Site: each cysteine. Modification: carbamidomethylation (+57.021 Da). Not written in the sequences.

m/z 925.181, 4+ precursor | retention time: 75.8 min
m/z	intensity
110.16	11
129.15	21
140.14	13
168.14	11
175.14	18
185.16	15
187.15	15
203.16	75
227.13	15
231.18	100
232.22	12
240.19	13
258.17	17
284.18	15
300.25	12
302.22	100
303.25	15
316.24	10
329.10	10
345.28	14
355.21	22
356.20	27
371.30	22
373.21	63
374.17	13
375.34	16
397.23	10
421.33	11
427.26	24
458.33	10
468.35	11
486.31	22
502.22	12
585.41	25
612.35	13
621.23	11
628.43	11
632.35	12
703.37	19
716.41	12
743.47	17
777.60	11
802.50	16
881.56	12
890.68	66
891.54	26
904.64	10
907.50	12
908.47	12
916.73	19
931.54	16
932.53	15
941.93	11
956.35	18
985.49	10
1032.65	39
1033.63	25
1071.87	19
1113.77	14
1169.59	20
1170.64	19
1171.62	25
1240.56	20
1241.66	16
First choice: TEAAIDAADEKIEN(deam)GEEMPEEAIAHTEVAQESIR
Match probability: 55%
Not ruled out: other - 45%
Assignments: imm(H) = 110.16, y1 = 175.14, a2 = 203.16, b2 = 231.18, b3-H2O = 284.18, b3 = 302.22, b4-H2O = 355.21, b4 = 373.21, b4 iso1 = 374.17, y3 = 375.34, a5 = 458.33, b5-H2O = 468.35, b5 = 486.31, y10(2+) = 585.41, y5 = 632.35, y6 = 703.37, b8 = 743.47, y14(2+) = 777.60, y7 = 802.50, y16(2+) = 890.68, y8 = 931.54, y17(2+) = 956.35, y9 = 1032.65, y9 iso1 = 1033.63, y29(3+) = 1071.87, y20(2+) = 1113.77, y10 = 1169.59, y11 = 1240.56, y11 iso1 = 1241.66

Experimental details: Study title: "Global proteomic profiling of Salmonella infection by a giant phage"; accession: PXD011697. Sample: Salmonella phage SPN3US. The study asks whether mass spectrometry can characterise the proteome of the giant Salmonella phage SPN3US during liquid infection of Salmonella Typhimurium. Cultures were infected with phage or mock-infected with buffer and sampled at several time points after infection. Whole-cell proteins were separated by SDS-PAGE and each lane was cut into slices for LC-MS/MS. Cells pelleted, boiled in SDS buffer, separated on 12% SDS-PAGE, each lane cut into six slices, reduced (TCEP), alkylated (iodoacetamide), trypsin digested in gel; HPLC-ESI-MS/MS on Orbitrap Fusion Lumos. Recorded for this sample: material: cells; medium: M9CA medium with glucose. Digestion enzyme: trypsin. For these measurements the instrument was Orbitrap Fusion Lumos. Fragment tolerance: 0.5 m/z.